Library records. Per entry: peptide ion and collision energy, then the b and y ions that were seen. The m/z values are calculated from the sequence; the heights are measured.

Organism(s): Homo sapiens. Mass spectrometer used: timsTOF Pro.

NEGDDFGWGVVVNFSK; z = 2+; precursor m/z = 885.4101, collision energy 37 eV
m/z:495.256 | rel:69 | id:y4 / m/z:531.168 | rel:63 | id:b5 / m/z:594.325 | rel:33 | id:y5
m/z:678.237 | rel:30 | id:b6 / m/z:693.393 | rel:38 | id:y6 / m/z:735.258 | rel:87 | id:b7
m/z:849.483 | rel:32 | id:y8 / m/z:921.337 | rel:35 | id:b8 / m/z:978.359 | rel:48 | id:b9
m/z:1035.562 | rel:23 | id:y9 / m/z:1092.584 | rel:14 | id:y10 / m/z:1176.496 | rel:100 | id:b11

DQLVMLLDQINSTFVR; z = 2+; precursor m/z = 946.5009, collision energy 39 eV
m/z:244.093 | rel:34 | id:b2 / m/z:357.177 | rel:100 | id:b3 / m/z:421.256 | rel:37 | id:y3
m/z:456.245 | rel:83 | id:b4 / m/z:522.303 | rel:38 | id:y4 / m/z:587.286 | rel:34 | id:b5
m/z:609.336 | rel:56 | id:y5 / m/z:700.370 | rel:64 | id:b6 / m/z:723.378 | rel:56 | id:y6
m/z:813.454 | rel:37 | id:b7 / m/z:836.462 | rel:33 | id:y7 / m/z:928.481 | rel:43 | id:b8
m/z:964.521 | rel:41 | id:y8 / m/z:1079.548 | rel:12 | id:y9 / m/z:1192.632 | rel:34 | id:y10

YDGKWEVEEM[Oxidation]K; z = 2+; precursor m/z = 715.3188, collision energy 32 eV
m/z:294.148 | rel:87 | id:y2 / m/z:336.119 | rel:61 | id:b3 / m/z:423.191 | rel:67 | id:y3
m/z:464.214 | rel:100 | id:b4 / m/z:552.233 | rel:58 | id:y4 / m/z:650.293 | rel:58 | id:b5
m/z:651.302 | rel:32 | id:y5 / m/z:779.336 | rel:45 | id:b6 / m/z:780.344 | rel:69 | id:y6
m/z:878.404 | rel:46 | id:b7 / m/z:966.424 | rel:48 | id:y7 / m/z:1007.447 | rel:35 | id:b8
m/z:1094.519 | rel:23 | id:y8 / m/z:1136.490 | rel:43 | id:b9 / m/z:1151.540 | rel:30 | id:y9
m/z:1266.567 | rel:41 | id:y10